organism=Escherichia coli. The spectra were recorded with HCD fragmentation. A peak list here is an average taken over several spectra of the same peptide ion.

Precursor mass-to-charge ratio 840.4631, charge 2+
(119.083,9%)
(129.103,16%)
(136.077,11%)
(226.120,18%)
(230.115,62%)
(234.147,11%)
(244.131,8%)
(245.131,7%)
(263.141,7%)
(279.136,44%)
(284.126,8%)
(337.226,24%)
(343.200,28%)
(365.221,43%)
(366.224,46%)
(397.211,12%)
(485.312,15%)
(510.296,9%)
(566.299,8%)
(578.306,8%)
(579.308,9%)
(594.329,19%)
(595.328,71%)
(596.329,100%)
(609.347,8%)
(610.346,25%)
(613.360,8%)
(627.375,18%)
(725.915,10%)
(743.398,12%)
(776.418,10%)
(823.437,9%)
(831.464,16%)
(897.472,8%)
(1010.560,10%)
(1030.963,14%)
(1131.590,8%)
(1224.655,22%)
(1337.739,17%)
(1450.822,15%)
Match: TQLIDVIAEKAELSK with a sodium ion in place of a proton (+21.982 Da) (unlocalised)
Match confidence: 0.90
From protein: DNA-binding protein HU-alpha (hupA, P0ACF0)
Ion assignments:
mz,ion
129.10,y1-H2O+
230.12,b2+
234.15,y2+
343.20,b3+
725.92,y13++
831.46,parent-H2O++
897.47,y8+
1010.56,y9+
1224.66,y11+
1337.74,y12+
1450.82,y13+